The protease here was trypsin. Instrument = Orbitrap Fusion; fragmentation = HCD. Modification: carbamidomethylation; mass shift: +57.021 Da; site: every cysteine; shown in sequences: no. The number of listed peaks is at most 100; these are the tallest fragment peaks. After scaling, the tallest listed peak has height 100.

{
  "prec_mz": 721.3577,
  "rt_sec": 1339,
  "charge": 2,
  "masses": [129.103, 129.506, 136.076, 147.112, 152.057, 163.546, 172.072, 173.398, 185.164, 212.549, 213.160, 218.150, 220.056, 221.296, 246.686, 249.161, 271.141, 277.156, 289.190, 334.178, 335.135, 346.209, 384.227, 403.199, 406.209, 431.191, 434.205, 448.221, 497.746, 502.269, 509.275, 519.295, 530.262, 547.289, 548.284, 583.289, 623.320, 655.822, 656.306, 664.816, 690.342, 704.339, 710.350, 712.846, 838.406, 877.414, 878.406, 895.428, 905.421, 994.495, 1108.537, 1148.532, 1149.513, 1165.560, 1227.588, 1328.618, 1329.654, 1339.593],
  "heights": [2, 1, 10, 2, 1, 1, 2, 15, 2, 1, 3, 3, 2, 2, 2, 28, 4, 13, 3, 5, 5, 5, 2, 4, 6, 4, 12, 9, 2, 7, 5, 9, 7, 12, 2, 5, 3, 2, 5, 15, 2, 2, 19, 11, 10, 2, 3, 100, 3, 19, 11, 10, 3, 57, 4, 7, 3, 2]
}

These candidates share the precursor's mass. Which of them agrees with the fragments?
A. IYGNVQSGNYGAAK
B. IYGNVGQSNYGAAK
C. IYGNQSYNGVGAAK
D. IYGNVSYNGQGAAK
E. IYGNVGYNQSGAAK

Which one? B, IYGNVGQSNYGAAK. b and y ion matches: 18 for A, 20 for B, 14 for C, 16 for D and 17 for E.

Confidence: very high
Peak annotations:
mz,ion
147.112,y1 +K
218.150,y2 +A
289.190,y3 +A
346.209,y4 +G
509.275,y5 +Y
623.320,y6 +N
710.350,y7 +S
838.406,y8 +Q
895.428,y9 +G
994.495,y10 +V
497.746,y10++
1108.537,y11 +N
1165.560,y12 +G
583.289,y12++
1328.618,y13 +Y
664.816,y13++
277.156,b2 +IY
334.178,b3 +G
448.221,b4 +N
547.289,b5 +V
129.103,y1-H2O
877.414,y9-H2O
878.406,y9-NH3
1148.532,y12-NH3
655.822,y13-H2O++
656.306,y13-NH3++
431.191,b4-NH3
530.262,b5-NH3
249.161,a2
519.295,a5
712.846,p-NH3++
172.072,int. GN
271.141,int. GNV
335.135,int. YGN
434.205,int. YGNV
136.076,imm(Y)